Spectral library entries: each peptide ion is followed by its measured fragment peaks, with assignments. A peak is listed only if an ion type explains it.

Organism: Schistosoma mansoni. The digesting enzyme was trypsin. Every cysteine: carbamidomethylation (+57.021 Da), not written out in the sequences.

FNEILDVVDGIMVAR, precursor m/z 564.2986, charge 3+
120.081; 21.26 Imm-F / 143.118; 5.84 int. GI-CO / 158.091; 5.52 y1-NH3 / 171.113; 3.56 int. GI
175.119; 26.15 y1 / 187.108; 6.70 int. DV-CO / 203.121; 6.59 int. MV-CO / 215.103; 9.33 int. DV
215.137; 4.09 int. EI-CO / 226.082; 2.56 int. NE-H2O / 229.131; 10.49 y2-NH3 / 231.115; 3.55 int. MV
243.133; 2.63 int. EI / 244.092; 12.47 int. NE / 245.092; 6.32 b2-NH3 / 246.156; 9.19 y2
262.118; 25.71 b2 / 272.124; 3.72 int. VDG / 286.139; 14.55 int. DGI / 302.152; 6.70 int. GIM
314.171; 2.89 int. DVV / 328.195; 6.79 y3-NH3 / 339.166; 2.56 int. NEI-H2O / 342.202; 5.03 int. ILD
345.224; 22.35 y3 / 357.176; 12.42 int. NEI / 374.133; 8.09 b3-NH3 / 391.161; 40.77 b3
417.179; 5.95 int. DGIM / 471.244; 3.55 int. EILD / 476.264; 86.18 y4 / 487.218; 7.03 b4-NH3
504.244; 16.85 b4 / 558.292; 2.90 precursor-H2O(3+) / 589.348; 12.06 y5 / 617.331; 3.22 b5
646.369; 79.83 y6 / 715.330; 3.18 b6-NH3 / 732.354; 10.24 b6 / 743.387; 8.95 y7-H2O
761.396; 100.00 y7 / 814.401; 2.58 b7-NH3 / 831.421; 4.38 b7 / 842.452; 3.70 y8-H2O
860.462; 16.76 y8 / 959.536; 2.75 y9
Est. probability: 0.99

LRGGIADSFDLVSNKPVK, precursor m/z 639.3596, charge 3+
147.113; 37.55 y1 / 228.134; 13.15 int. GGI / 242.149; 12.71 int. GIA / 343.234; 33.54 y3
568.356; 13.83 b6 / 672.405; 35.50 y6 / 683.384; 65.38 b7 / 752.405; 16.30 b8-H2O
753.388; 13.89 b8-NH3 / 758.414; 10.78 y14-NH3(2+) / 770.416; 31.23 b8 / 771.479; 23.16 y7
999.576; 11.54 y9 / 1032.508; 100.00 b10
Est. probability: 0.99